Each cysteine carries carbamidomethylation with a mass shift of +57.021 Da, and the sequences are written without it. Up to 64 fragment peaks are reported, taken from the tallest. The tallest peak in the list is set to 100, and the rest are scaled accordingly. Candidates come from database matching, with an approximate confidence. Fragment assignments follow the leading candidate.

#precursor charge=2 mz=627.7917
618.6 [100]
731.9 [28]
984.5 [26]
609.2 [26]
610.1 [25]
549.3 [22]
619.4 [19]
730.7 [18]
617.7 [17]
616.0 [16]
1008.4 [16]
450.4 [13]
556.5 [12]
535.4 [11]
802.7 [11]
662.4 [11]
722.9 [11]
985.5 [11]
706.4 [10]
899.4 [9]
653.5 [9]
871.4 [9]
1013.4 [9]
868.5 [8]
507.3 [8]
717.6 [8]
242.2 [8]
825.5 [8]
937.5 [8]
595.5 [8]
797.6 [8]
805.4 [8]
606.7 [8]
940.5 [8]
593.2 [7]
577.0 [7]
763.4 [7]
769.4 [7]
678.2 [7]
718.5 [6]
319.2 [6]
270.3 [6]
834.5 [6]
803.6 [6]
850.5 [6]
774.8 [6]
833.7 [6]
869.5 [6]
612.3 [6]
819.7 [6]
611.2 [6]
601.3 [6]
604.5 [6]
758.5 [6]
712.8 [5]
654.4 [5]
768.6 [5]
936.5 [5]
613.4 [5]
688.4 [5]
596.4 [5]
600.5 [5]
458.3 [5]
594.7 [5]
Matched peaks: 319.2 y3 +GSR; 450.4 y4 +M; 549.3 y5 +V; 662.4 y6 +I; 825.5 y7 +Y; 940.5 y8 +D; 593.2 b6; 706.4 b7 +I; 805.4 b8 +V; 936.5 b9 +M; 688.4 b7-H2O; 618.6 p-H2O++
Hits: {"GEGADYIVMGSR": "confident"}
Mods: none | Theoretical neutral mass: 1253.5710 Da | Precursor mass error: -1.7 ppm | Bonds covered: 6 of 11 | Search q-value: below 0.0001 | Order taken from the database: G1-A4, G10-R12

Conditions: Sample origin: Magallana gigas. Experimental condition: material: gill mitochondria; extract: phosphoprotein-enriched mitochondrial proteins. Protease used: trypsin. Fragment m/z values are accurate only to about 0.5.